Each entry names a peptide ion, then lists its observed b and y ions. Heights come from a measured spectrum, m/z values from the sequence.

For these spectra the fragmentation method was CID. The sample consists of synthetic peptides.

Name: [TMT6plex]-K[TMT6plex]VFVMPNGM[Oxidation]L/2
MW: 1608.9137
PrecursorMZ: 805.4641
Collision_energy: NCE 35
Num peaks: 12
532.341 22 b5(2+)
547.254 38 y5
587.428 9 b1
637.888 19 b7(2+)
666.399 28 b8(2+)
678.295 22 y6
686.497 9 b2
739.917 41 b9(2+)
777.363 3 y7
833.565 12 b3
932.633 47 b4
1063.674 100 b5

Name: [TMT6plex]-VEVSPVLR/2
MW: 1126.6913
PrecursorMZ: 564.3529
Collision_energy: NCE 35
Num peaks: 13
175.119 21 y1
288.203 3 y2
329.239 23 b1
458.281 52 b2
484.324 13 y4
557.350 17 b3
571.356 13 y5
644.382 54 b4
670.425 65 y6
741.434 3 b5
799.467 80 y7
840.503 100 b6
953.587 59 b7

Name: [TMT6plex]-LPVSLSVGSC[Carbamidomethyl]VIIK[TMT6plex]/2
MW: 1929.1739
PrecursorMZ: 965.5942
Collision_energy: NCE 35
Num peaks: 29
343.254 43 b1
376.276 38 y1
440.307 4 b2
489.360 37 y2
539.375 14 b3
596.352 1 y9(2+)
602.444 35 y3
626.407 18 b4
696.410 1 y11(2+)
701.512 14 y4
739.492 22 b5
794.471 14 y13(2+)
826.524 27 b6
861.543 15 y5
925.592 24 b7
948.575 20 y6
982.613 8 b8
1005.596 68 y7
1069.646 8 b9
1104.665 25 y8
1191.697 51 y9
1229.676 9 b10
1304.781 15 y10
1328.745 19 b11
1391.813 19 y11
1441.829 18 b12
1490.881 3 y12
1554.913 21 b13
1587.934 100 y13

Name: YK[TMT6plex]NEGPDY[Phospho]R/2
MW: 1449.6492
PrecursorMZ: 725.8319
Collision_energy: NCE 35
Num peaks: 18
382.711 2 b4(2+)
408.650 1 y6(2+)
418.149 91 y2
517.261 1 b7(2+)
521.328 15 b2
533.176 9 y3
630.228 5 y4
635.371 8 b3
638.776 2 b8(2+)
644.300 7 y8(2+)
687.250 40 y5
764.414 37 b4
816.292 1 y6
821.435 7 b5
918.488 1 b6
930.335 12 y7
1033.515 100 b7
1276.545 5 b8

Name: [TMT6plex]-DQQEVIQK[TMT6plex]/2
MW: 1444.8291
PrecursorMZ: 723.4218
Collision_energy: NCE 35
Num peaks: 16
345.197 81 b1
376.276 77 y1
473.256 39 b2
487.298 25 y6(2+)
504.334 93 y2
551.327 1 y7(2+)
601.314 50 b3
617.418 100 y3
716.487 59 y4
730.357 66 b4
829.425 98 b5
845.529 43 y5
942.509 78 b6
973.588 30 y6
1070.568 57 b7
1101.646 47 y7

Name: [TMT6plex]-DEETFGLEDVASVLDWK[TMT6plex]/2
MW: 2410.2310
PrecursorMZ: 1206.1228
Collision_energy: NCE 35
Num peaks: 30
345.197 3 b1
376.276 10 y1
474.240 9 b2
562.355 100 y2
603.282 19 b3
677.382 21 y3
704.330 16 b4
790.466 24 y4
851.398 19 b5
889.534 7 y5
908.420 26 b6
976.567 25 y6
1021.504 26 b7
1047.604 27 y7
1146.672 48 y8
1150.547 31 b8
1261.699 18 y9
1265.573 62 b9
1364.642 24 b10
1390.742 16 y10
1435.679 19 b11
1503.826 6 y11
1522.711 5 b12
1560.847 20 y12
1621.779 3 b13
1707.916 8 y13
1734.864 9 b14
1808.963 7 y14
1849.891 40 b15
1938.006 3 y15

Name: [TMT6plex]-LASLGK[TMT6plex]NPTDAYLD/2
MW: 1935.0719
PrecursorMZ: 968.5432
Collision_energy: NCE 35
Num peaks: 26
343.254 4 b1
414.291 3 b2
501.323 4 b3
571.869 7 b7(2+)
596.256 2 y5
614.407 4 b4
620.395 1 b8(2+)
633.332 1 y9(2+)
661.843 4 y10(2+)
671.429 5 b5
697.304 2 y6
718.385 1 y11(2+)
728.432 100 b10(2+)
761.901 2 y12(2+)
763.951 30 b11(2+)
794.357 3 y7
797.420 3 y13(2+)
845.482 48 b12(2+)
902.024 37 b13(2+)
908.400 6 y8
1028.687 3 b6
1142.730 8 b7
1265.657 2 y9
1322.679 4 y10
1522.795 2 y12
1593.832 2 y13

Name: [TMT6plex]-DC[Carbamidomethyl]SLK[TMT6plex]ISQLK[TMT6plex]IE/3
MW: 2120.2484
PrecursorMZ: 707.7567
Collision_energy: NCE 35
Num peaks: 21
345.197 22 b1
505.228 6 b2
531.805 54 b5(2+)
588.347 38 b6(2+)
592.260 12 b3
618.402 34 y3
631.863 38 b7(2+)
695.892 22 b8(2+)
731.486 22 y4
752.434 40 b9(2+)
765.505 12 y9(2+)
809.021 8 y10(2+)
859.545 16 y5
889.036 68 y11(2+)
931.063 4 b10(2+)
946.577 100 y6
1059.661 18 y7
1062.602 6 b5
1175.686 4 b6
1262.718 4 b7
1390.776 2 b8

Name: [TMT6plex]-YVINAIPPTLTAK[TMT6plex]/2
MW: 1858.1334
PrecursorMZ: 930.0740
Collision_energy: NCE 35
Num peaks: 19
376.276 3 y1
393.234 5 b1
447.313 2 y2
492.302 8 b2
548.361 3 y3
605.386 8 b3
661.445 2 y4
719.429 8 b4
762.492 3 y5
790.466 31 b5
859.545 4 y6
903.550 77 b6
956.598 100 y7
1069.682 9 y8
1140.719 4 y9
1254.762 7 y10
1367.846 5 y11
1466.914 2 y12
1483.872 1 b12

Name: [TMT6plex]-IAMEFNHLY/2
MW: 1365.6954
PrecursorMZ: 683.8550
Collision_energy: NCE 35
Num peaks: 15
295.165 1 y2
343.254 1 b1
414.291 1 b2
432.224 3 y3
512.732 1 y8(2+)
536.776 100 b7(2+)
545.332 2 b3
593.318 68 b8(2+)
674.374 7 b4
693.336 1 y5
821.443 5 b5
822.378 2 y6
935.486 36 b6
1024.456 1 y8
1072.545 5 b7

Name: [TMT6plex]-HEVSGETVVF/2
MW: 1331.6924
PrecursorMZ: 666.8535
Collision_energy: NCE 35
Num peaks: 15
265.155 11 y2
434.722 5 b6(2+)
465.271 1 y4
485.246 28 b7(2+)
496.272 1 b2
534.780 84 b8(2+)
584.314 100 b9(2+)
594.313 8 y5
595.340 6 b3
651.335 1 y6
682.372 1 b4
738.367 1 y7
868.436 6 b6
969.484 6 b7
1068.552 28 b8